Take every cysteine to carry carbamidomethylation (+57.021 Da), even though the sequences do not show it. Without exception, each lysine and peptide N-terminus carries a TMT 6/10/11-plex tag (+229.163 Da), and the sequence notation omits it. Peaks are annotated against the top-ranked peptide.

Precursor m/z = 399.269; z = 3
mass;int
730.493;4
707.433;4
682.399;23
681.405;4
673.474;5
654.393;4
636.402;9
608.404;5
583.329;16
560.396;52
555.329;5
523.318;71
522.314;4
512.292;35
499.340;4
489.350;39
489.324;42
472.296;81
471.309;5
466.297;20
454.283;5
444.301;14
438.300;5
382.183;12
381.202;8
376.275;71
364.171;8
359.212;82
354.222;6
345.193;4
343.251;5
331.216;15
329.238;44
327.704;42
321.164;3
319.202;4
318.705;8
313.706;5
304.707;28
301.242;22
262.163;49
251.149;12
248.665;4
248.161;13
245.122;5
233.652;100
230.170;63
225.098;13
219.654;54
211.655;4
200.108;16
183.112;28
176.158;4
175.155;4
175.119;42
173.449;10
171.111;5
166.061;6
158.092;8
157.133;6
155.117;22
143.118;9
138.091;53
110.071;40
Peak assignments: {"376.275": "y1", "560.396": "y3", "673.474": "y4", "329.238": "b1", "466.297": "b2", "233.652": "b2++", "523.318": "b3", "262.163": "b3++", "636.402": "b4", "318.705": "b4++", "707.433": "b5", "354.222": "b5++", "301.242": "a1", "438.300": "a2", "608.404": "a4", "110.071": "imm(H)", "230.170": "intact tag"}
Possible identities: {"VHGLALK": "70%", "VHGLAIK": "30%"}
Neutral mass: 1194.785 Da

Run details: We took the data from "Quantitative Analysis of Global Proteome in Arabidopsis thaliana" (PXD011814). The analysed material came from Arabidopsis thaliana. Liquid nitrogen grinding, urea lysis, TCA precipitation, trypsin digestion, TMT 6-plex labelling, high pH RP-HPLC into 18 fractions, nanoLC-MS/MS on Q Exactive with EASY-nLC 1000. Conditions of this sample: material: seedling. Proteins were cut into peptides with trypsin. The measurements used Q Exactive as the mass spectrometer and HCD for fragmentation.